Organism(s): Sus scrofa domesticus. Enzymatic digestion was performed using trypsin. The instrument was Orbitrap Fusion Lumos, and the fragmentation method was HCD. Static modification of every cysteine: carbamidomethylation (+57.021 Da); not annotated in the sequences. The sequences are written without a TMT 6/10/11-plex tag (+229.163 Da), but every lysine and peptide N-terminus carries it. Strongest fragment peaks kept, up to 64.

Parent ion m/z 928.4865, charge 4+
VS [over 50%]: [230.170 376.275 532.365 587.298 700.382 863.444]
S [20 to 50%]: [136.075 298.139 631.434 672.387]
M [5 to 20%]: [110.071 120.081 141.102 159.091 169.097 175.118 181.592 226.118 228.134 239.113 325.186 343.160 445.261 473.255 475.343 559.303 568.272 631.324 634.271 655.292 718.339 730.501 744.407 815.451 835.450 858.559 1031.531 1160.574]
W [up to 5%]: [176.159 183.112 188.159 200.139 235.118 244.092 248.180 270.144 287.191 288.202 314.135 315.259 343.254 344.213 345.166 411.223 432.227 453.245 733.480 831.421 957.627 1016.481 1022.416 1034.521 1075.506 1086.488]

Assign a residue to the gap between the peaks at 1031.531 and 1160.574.
Between the peaks lies a gap of 129.043, matching glutamate (E), for which the residue mass is 129.043.

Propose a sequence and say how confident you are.
GGENIYPAELEDFFHTHPQVQDVQVVGVK, 99%

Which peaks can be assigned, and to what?
110.071 [imm. H]; 120.081 [imm. F]; 136.075 [imm. Y]; 141.102 [int(PA-CO)]; 169.097 [int(PA)]; 200.139 [int(NI-CO)]; 226.118 [int(PQ)]; 228.134 [int(NI)]; 230.170 [tag ion]; 235.118 [int(HP)]; 239.113 [int(HT)]; 244.092 [int(EN)]; 287.191 [b1]; 298.139 [int(PAE)]; 325.186 [int(PQV)]; 343.160 [int(VQD)]; 344.213 [b2]; 376.275 [y1]; 411.223 [int(PAEL)]; 445.261 [a3]; 453.245 [int(PQVQ)]; 473.255 [b3]; 475.343 [y2]; 532.365 [y3]; 559.303 [a4]; 568.272 [int(PQVQD)]; 587.298 [b4]; 631.434 [y4]; 655.292 [int(PAELED)]; 672.387 [a5]; 700.382 [b5]; 730.501 [y5]; 835.450 [a6]; 858.559 [y6]; 863.444 [b6]; 957.627 [y7]; 1016.481 [b16-H2O^2]; 1031.531 [b8]; 1160.574 [b9]
Probably co-isolated: NCVDINECVLNSLLCDNGQCR, charge 3, m/z 928.09; its peaks: 175.118 [y1]; 634.271 [y5]; 718.339 [b4]; 831.421 [b5]; 1022.416 [y8]